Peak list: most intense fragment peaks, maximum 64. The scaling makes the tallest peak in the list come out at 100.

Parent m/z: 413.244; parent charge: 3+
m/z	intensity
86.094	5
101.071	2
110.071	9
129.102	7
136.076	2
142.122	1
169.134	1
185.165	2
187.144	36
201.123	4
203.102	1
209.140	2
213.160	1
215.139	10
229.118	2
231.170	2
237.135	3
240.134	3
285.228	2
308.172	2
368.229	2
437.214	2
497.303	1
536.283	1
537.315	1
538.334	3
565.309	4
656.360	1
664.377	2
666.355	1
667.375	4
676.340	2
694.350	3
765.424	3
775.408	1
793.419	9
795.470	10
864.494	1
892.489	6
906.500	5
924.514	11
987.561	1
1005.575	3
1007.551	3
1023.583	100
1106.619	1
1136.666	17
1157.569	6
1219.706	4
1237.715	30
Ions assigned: y9 at 1023.58; a2 at 187.14; precursor at 1237.72; y10 at 1136.67; y8 at 924.51; y7 at 795.47; b2 at 215.14; Imm-H at 110.07; y8-H2O at 906.50; Imm-L/I at 86.09; VE-CO internal at 201.12; y6 at 667.38; b9 at 1007.55; y5 at 538.33; HV internal at 237.14; y9-H2O at 1005.58; GIH internal at 308.17; y3 at 368.23; HV-CO internal at 209.14; EGIH internal at 437.21; y2 at 231.17; VE internal at 229.12; b10 at 1106.62; y2-H2O at 213.16
Hits:
#1 TLVEKEGIHVL: 99%
Modifications: none; Formula: C56H96N14O17; Bonds covered: 9 of 10; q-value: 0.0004; From protein: Protein tyrosine phosphatase type IVA 1 (PTP4A1, Q93096); Protein positions: 56-66; Protein's organism: Homo sapiens

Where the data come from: The sample was obtained from Homo sapiens. Experimental condition: run type: fraction series; strain: SK-N-MC expressing HLA-A*02:01; material: cells; health: Ewing sarcoma; treatment: untreated; extract: HLA class I peptides (bb7.2 immunoprecipitation); fraction: 2. Which protease was used? None; the peptides were measured undigested. The mass spectrometer was Orbitrap Fusion.